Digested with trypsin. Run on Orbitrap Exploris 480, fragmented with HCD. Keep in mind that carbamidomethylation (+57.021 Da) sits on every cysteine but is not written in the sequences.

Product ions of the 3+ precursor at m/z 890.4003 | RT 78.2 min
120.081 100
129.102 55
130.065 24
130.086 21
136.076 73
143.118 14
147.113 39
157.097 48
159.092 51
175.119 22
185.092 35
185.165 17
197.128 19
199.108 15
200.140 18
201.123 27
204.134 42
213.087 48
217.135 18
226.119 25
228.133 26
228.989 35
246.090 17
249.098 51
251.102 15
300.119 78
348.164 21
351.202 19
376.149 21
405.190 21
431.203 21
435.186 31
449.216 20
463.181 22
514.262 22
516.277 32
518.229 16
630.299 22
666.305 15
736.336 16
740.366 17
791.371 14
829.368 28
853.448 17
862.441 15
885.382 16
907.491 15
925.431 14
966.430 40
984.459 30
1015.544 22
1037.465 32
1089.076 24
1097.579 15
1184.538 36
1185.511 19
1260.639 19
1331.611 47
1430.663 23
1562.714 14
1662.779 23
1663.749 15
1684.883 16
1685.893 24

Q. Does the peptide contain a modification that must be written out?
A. Nope.

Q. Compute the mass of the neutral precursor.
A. Neutral mass: 2668.179 Da; formula: (m/z − 1.00728) × 3.

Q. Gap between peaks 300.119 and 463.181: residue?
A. Difference 163.062, in line with tyrosine (Y) (residue mass 163.063).

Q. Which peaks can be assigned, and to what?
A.
147.113  y1
204.134  y2
351.202  y3
514.262  y4
829.368  y7
966.430  y8
1037.465  y9
1184.538  y10
1331.611  y11
666.305  y11++
1430.663  y12
1662.779  y14
185.092  b2
300.119  b3
463.181  b4
129.102  y1-H2O
130.086  y1-NH3
157.097  a2
435.186  a4
200.140  int(NL-CO)
213.087  int(PD)
228.133  int(NL)
246.090  int(MN)
376.149  int(PDY)
120.081  imm(F)
136.076  imm(Y)
159.092  imm(W)

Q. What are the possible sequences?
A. SPDYMNLWTMVFFAHAEDYFGK (very high, 99%)